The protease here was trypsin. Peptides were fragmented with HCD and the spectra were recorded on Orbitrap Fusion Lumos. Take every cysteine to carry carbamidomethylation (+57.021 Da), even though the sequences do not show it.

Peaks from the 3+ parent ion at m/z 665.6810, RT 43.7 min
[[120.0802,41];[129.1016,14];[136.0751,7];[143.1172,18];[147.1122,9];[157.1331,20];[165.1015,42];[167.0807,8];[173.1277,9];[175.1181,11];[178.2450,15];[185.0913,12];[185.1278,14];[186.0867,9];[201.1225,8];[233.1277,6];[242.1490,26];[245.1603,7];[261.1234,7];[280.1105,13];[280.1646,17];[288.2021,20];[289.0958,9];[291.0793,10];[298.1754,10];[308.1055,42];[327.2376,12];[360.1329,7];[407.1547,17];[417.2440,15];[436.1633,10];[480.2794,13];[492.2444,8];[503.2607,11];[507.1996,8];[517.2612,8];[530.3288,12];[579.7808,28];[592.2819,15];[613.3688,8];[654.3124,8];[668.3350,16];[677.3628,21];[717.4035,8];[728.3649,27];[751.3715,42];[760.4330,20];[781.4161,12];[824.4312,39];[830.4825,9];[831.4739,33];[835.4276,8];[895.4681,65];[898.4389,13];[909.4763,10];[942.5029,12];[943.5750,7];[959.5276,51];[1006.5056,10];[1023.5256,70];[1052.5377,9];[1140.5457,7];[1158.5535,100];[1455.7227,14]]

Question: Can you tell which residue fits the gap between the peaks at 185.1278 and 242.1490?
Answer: Between the peaks lies a gap of 57.0212, matching glycine (G), for which the residue mass is 57.0215.

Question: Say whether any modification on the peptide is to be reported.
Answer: No, none.

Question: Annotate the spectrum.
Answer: y1 +K = 147.1122; y5 = 517.2612; y6 +H = 654.3124; y7 +P = 751.3715; y8 +F = 898.4389; y10 +PY = 1158.5535; y10++ = 579.7808; y13 +PSI = 1455.7227; y13++ = 728.3649; b2 +AI = 185.1278; b3 +G = 242.1490; y1-H2O = 129.1016; y10-H2O = 1140.5457; a2 = 157.1331; internal PSI-H2O = 280.1646; internal PSI = 298.1754; F immonium = 120.0802; Y immonium = 136.0751

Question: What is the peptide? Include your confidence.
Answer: AIGIGQPSIPYFPHEGSPK
Chance of being right: 0.99
Other possibilities: none found
Looks chimeric with: FCQAFM[Oxidation]LELR (2+), giving y1 = 175.1181; y2 = 288.2021; b2 = 308.1055; y3 = 417.2440; b3 = 436.1633; b4 = 507.1996; y4 = 530.3288; y5 = 677.3628; y6 = 824.4312; y7 = 895.4681; y8 = 1023.5256